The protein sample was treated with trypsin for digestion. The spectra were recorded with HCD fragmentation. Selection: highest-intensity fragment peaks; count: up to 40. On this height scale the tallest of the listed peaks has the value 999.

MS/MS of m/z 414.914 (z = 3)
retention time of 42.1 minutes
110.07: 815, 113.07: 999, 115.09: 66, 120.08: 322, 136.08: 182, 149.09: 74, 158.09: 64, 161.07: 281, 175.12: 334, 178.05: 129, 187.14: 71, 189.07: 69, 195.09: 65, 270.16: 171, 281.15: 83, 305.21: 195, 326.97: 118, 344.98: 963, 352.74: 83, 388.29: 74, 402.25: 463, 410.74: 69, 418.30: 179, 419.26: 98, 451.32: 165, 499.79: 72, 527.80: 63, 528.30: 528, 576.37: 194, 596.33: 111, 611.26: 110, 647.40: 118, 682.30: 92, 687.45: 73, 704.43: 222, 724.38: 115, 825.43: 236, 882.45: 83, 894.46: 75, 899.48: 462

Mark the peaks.
* 175.12 = y1 +R
* 402.25 = y4 +GIG
* 270.16 = y5(2+) +H
* 596.33 = y6 +G
* 724.38 = y8 +GA
* 825.43 = y9 +T
* 418.30 = b1 +(tmtpro)-I
* 576.37 = b3 +TG
* 647.40 = b4 +A
* 704.43 = b5 +G
* 158.09 = y1-NH3
* 110.07 = Imm-H
* 305.21 = tag ion

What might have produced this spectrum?
(tmtpro)-ITGAGHGIGR [very strong, 99%]